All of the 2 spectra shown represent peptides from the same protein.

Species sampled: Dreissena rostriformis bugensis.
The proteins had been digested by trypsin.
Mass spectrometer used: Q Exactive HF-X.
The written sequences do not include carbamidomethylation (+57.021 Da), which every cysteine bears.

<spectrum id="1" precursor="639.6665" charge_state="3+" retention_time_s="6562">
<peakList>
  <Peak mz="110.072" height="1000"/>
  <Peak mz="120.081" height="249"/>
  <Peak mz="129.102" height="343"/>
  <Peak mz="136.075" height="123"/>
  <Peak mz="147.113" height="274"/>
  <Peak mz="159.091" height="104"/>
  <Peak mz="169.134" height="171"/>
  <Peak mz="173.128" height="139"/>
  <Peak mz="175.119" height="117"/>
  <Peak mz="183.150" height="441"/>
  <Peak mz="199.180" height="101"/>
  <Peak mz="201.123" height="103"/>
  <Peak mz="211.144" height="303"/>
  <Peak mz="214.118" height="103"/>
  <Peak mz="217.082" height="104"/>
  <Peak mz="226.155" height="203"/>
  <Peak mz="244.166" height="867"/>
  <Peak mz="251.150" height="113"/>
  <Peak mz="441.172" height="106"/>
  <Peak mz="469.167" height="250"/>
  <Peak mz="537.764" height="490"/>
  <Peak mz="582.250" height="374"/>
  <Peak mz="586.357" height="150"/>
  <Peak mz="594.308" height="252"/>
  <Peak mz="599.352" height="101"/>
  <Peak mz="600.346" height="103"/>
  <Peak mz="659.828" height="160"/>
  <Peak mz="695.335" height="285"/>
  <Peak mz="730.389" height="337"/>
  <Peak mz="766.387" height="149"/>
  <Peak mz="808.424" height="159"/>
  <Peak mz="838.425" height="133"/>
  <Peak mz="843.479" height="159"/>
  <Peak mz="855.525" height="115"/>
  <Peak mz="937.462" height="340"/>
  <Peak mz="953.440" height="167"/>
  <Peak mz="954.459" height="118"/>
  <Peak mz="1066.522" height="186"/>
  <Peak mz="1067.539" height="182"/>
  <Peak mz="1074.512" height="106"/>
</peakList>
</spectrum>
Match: DTDHLIIEHIMVNAAPK (confidence 99%)
Fragment assignments:
147.113: y1
244.166: y2
599.352: y6
730.389: y7
843.479: y8
217.082: b2
469.167: b4
582.250: b5
695.335: b6
808.424: b7
937.462: b8
1074.512: b9
537.764: b9 2+
594.308: b10 2+
659.828: b11 2+
766.387: b13 2+
129.102: y1-H2O
226.155: y2-H2O
441.172: a4
214.118: VN internal
251.150: HL internal
110.072: Imm-H

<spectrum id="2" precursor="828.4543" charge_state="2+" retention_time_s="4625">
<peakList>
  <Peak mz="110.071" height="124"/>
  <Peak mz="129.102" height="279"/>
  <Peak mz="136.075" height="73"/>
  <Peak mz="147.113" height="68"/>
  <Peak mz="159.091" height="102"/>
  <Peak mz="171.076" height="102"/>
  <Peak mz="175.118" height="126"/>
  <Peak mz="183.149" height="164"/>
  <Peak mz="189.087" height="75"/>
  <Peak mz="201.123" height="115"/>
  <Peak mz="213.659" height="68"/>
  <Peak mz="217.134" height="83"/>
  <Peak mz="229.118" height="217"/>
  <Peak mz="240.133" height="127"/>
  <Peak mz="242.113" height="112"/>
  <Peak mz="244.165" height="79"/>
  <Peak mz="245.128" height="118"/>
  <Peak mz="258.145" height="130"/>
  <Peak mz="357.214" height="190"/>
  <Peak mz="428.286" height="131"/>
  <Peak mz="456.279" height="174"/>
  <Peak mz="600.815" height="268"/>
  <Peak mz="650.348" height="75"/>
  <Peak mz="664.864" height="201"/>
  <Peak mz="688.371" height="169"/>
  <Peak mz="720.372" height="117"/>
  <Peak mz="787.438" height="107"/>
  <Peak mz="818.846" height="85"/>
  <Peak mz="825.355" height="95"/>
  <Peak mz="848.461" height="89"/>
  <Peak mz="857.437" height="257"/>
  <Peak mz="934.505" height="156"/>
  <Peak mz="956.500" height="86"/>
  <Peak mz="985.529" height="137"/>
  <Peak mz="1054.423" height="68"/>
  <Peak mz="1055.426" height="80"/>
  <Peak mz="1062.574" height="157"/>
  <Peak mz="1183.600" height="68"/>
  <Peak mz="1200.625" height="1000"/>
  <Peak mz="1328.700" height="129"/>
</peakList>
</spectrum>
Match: KEVVPFVHFNGAVGR (confidence 99%)
Fragment assignments:
175.118: y1
720.372: y7
857.437: y8
956.500: y9
1200.625: y11
600.815: y11 2+
650.348: y12 2+
258.145: b2
357.214: b3
456.279: b4
1183.600: y11-NH3
240.133: b2-H2O
428.286: a4
201.123: EV-CO internal
217.134: PF-CO internal
229.118: EV internal
245.128: PF internal
110.071: Imm-H

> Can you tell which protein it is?
Large ribosomal subunit protein uL22 (DPMN_110398, A0A9D4KBY9, Dreissena polymorpha).

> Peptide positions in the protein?
KEVVPFVHFNGAVGR (55-69), DTDHLIIEHIMVNAAPK (108-124).

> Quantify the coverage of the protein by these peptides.
Sequence coverage: 32/186 residues, 17%.